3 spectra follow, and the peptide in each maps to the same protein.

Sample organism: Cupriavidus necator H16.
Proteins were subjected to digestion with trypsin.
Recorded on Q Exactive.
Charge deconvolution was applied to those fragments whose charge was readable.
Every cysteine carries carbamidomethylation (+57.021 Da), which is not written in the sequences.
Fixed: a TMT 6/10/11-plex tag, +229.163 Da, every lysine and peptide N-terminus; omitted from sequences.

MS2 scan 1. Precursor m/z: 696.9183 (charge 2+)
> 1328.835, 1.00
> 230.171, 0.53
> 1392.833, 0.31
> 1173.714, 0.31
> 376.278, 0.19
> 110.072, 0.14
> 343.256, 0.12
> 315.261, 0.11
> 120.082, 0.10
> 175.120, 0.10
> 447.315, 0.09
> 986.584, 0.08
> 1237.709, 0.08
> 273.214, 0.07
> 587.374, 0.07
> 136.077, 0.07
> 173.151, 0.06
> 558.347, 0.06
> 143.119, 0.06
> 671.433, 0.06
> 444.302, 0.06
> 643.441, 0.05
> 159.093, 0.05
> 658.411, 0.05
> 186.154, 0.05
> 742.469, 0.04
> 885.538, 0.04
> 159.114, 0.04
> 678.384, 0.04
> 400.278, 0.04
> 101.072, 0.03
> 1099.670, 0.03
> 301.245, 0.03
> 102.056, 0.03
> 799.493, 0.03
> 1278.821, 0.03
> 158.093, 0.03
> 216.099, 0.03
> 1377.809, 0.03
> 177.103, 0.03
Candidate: LTGGLAGM(ox)AK 99%
Identified fragments:
| m/z | ion |
|---|---|
| 230.171 | whole tag |
| 1392.833 | precursor+ |
| 376.278 | y1+ |
| 343.256 | b1+ |
| 315.261 | a1+ |
| 447.315 | y2+ |
| 986.584 | y9-CH4SO+ |
| 587.374 | y4-CH4SO+ |
| 558.347 | b4+ |
| 671.433 | b5+ |
| 444.302 | b2+ |
| 643.441 | a5+ |
| 658.411 | y5-CH4SO+ |
| 742.469 | b6+ |
| 885.538 | y8-CH4SO+ |
| 799.493 | b7+ |

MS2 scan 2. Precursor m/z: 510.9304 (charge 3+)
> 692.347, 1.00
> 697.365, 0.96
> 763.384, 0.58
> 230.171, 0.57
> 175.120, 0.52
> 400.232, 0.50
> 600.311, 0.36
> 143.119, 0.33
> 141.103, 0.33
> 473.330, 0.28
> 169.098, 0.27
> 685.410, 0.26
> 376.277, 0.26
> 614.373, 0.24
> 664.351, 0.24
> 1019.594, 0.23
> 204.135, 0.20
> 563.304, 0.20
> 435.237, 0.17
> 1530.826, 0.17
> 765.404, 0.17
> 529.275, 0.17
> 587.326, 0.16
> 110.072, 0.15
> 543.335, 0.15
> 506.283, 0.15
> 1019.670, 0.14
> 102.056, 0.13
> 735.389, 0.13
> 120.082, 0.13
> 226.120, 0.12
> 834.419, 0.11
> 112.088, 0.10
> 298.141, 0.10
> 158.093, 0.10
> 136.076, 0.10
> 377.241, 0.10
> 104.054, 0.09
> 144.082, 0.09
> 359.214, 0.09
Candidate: FEGEAAPAEPQR 99%
Identified fragments:
| m/z | ion |
|---|---|
| 692.347 | b4+ |
| 697.365 | y6+ |
| 763.384 | b5+ |
| 230.171 | whole tag |
| 175.120 | y1+ |
| 400.232 | y3+ |
| 600.311 | y5+ |
| 141.103 | int AP-CO |
| 169.098 | int AP |
| 664.351 | a4+ |
| 563.304 | b3+ |
| 529.275 | y4+ |
| 506.283 | b2+ |
| 102.056 | Imm-E |
| 735.389 | a5+ |
| 120.082 | Imm-F |
| 226.120 | int PQ |
| 834.419 | b6+ |
| 112.088 | Imm-R-NH3 |
| 298.141 | int PAE |
| 158.093 | y1-NH3+ |
| 377.241 | b1+ |

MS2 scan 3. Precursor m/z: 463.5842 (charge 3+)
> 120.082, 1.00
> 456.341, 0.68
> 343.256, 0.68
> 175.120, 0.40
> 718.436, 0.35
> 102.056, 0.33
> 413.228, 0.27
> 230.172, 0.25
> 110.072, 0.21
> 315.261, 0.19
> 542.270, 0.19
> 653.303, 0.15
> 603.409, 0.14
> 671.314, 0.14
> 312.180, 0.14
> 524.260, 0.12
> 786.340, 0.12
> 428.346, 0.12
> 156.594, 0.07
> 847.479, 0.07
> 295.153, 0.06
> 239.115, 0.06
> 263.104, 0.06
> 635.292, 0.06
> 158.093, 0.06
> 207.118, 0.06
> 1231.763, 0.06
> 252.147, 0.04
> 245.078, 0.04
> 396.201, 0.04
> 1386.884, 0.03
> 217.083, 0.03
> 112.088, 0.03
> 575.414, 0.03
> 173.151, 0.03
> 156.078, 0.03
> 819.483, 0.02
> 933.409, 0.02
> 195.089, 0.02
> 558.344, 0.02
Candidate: LIFDEETHR 99%
Identified fragments:
| m/z | ion |
|---|---|
| 120.082 | Imm-F |
| 456.341 | b2+ |
| 343.256 | b1+ |
| 175.120 | y1+ |
| 718.436 | b4+ |
| 102.056 | Imm-E |
| 413.228 | y3+ |
| 230.172 | whole tag |
| 110.072 | Imm-H |
| 315.261 | a1+ |
| 542.270 | y4+ |
| 653.303 | y5-H2O+ |
| 603.409 | b3+ |
| 671.314 | y5+ |
| 312.180 | y2+ |
| 524.260 | y4-H2O+ |
| 786.340 | y6+ |
| 428.346 | a2+ |
| 156.594 | y2++ |
| 847.479 | b5+ |
| 295.153 | y2-NH3+ |
| 239.115 | int TH |
| 263.104 | int FD |
| 158.093 | y1-NH3+ |
| 207.118 | y3++ |
| 245.078 | int DE |
| 396.201 | y3-NH3+ |
| 217.083 | int DE-CO |
| 112.088 | Imm-R-NH3 |
| 575.414 | a3+ |
| 819.483 | a5+ |
| 933.409 | y7+ |

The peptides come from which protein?
Dihydrolipoyl dehydrogenase (pdhL, Q0KBV8).

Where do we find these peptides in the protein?
LTGGLAGMAK (211-220), FEGEAAPAEPQR (374-385), LIFDEETHR (521-529).

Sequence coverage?
The peptides include 31 of the 594 residues of the protein (5%).